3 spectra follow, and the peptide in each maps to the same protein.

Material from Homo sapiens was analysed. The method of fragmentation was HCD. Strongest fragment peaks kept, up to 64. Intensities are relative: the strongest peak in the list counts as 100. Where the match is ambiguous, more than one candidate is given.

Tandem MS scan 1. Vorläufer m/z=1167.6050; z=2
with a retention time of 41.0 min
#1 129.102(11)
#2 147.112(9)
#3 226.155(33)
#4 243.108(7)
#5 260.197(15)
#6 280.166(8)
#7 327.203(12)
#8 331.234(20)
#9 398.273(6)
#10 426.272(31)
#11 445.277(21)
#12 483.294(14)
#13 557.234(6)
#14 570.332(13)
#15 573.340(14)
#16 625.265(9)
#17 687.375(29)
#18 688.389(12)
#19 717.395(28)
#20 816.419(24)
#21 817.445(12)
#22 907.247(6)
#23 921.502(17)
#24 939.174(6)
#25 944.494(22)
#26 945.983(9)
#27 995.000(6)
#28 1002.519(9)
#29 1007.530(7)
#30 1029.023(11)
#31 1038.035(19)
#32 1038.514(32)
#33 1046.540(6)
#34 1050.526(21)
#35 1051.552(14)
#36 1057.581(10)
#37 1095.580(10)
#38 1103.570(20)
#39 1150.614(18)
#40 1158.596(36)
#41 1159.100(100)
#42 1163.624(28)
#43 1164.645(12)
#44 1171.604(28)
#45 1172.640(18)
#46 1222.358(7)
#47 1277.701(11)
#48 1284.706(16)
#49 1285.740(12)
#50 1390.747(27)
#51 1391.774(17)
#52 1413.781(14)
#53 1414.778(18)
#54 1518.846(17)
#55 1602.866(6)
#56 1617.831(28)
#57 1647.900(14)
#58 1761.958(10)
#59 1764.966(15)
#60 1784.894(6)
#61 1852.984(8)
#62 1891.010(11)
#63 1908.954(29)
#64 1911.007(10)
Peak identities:
147.11,y1
260.20,y2
331.23,y3
445.28,y4
573.34,y5
687.38,y6
816.42,y7
944.49,y8
1057.58,y9
1171.60,y10
1284.71,y11
1617.83,y14
1908.95,y17
1103.57,y20²⁺
226.16,b2
327.20,b3
426.27,b4
483.29,b5
570.33,b6
717.40,b7
1050.53,b10
1163.62,b11
1390.75,b13
129.10,y1-H2O
945.98,y17-H2O²⁺
1046.54,y19-NH3²⁺
1029.02,b19-H2O²⁺
1158.60,p-H2O²⁺
1159.10,p-NH3²⁺
243.11,internal NQ
Candidate peptides:
1. KPTVGSFGFEINLQENQNALK (0.99)

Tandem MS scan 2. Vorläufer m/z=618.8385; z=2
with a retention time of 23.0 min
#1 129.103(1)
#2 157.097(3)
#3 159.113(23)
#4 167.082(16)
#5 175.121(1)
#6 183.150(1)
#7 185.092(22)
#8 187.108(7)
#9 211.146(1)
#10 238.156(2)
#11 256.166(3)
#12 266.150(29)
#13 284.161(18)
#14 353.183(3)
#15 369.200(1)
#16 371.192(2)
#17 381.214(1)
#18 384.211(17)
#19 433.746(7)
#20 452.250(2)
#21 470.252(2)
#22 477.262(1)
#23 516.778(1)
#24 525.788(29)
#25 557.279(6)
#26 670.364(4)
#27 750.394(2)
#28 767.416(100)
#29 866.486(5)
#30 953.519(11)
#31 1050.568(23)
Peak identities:
175.12,y1
369.20,y3
557.28,y5
670.36,y6
384.21,y7²⁺
866.49,y8
433.75,y8²⁺
953.52,y9
477.26,y9²⁺
1050.57,y10
525.79,y10²⁺
187.11,b2
284.16,b3
371.19,b4
750.39,y7-NH3
516.78,y10-H2O²⁺
266.15,b3-H2O
353.18,b4-H2O
452.25,b5-H2O
159.11,a2
256.17,a3
157.10,internal PS-CO
167.08,internal PS-H2O
183.15,internal PI-CO
185.09,internal PS
211.15,internal PI
381.21,internal PSVP
Candidate peptides:
1. SVPSVPISTHGR (0.99)

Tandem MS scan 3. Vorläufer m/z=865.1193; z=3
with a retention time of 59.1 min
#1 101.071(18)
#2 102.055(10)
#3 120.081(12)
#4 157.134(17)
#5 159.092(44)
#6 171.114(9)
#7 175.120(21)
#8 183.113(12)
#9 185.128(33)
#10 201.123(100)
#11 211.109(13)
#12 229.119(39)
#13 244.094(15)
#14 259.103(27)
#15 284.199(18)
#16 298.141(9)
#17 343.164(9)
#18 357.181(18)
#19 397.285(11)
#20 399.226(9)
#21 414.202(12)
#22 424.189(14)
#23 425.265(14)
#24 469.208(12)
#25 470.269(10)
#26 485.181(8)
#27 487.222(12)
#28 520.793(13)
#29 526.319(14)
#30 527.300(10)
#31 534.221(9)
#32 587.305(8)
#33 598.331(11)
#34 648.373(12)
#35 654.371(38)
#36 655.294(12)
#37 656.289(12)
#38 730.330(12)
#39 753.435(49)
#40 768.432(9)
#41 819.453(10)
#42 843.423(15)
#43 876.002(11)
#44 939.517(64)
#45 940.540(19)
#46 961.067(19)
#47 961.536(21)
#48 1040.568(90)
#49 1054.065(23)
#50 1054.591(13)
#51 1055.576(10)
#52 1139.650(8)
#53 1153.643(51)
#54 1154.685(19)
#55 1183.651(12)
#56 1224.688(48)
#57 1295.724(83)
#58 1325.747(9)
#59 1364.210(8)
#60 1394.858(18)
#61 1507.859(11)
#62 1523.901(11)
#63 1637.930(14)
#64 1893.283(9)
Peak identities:
175.12,y1
425.27,y3
526.32,y4
654.37,y5
753.44,y6
939.52,y7
470.27,y7²⁺
1040.57,y8
520.79,y8²⁺
1153.64,y9
1224.69,y10
1295.72,y11
648.37,y11²⁺
819.45,y14²⁺
876.00,y15²⁺
1054.07,y18²⁺
229.12,b2
487.22,b5
730.33,b7
211.11,b2-H2O
298.14,b3-H2O
469.21,b5-H2O
655.29,b6-H2O
102.06,a1
201.12,a2
157.13,internal AL-CO
171.11,internal GL
185.13,internal AL
244.09,internal DQ
259.10,internal SGN
284.20,internal GLL
343.16,internal DQV
357.18,internal LDQ
399.23,internal GLLD
414.20,internal DQVA
101.07,imm Q
159.09,imm W
Candidate peptides:
1. EVSGNWGLLDQVAALTWVQTHIR (0.99)

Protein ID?
Thyroglobulin (TG, P01266).